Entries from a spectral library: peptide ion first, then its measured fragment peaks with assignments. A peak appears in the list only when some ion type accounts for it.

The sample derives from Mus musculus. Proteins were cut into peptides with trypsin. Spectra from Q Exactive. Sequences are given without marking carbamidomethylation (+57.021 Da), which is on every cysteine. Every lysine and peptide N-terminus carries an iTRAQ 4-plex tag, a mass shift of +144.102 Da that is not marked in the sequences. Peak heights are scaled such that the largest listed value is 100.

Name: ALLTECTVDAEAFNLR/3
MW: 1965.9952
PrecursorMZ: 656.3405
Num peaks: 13
120.081 87 Imm-F
145.108 35 whole tag
175.119 49 y1
329.231 32 b2
442.315 56 b3
525.354 36 b4-H2O
543.364 24 b4
549.314 29 y4
620.352 58 y5
672.406 40 b5
749.396 37 y6
820.431 55 y7
935.459 100 y8
Probability correct: 99%

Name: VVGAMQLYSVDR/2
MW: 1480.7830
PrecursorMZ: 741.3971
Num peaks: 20
136.076 17 Imm-Y
145.108 100 whole tag
158.092 11 y1-NH3
175.119 95 y1
216.182 37 a1
244.177 57 b1
260.106 16 int. MQ
273.119 10 y2-NH3
343.245 12 b2
400.267 29 b3
471.305 36 b4
476.246 9 y4
602.346 12 b5
639.310 12 y5
730.404 19 b6
880.452 18 y7
1011.493 21 y8
1082.532 12 y9
1139.555 63 y10
1238.624 74 y11
Probability correct: 99%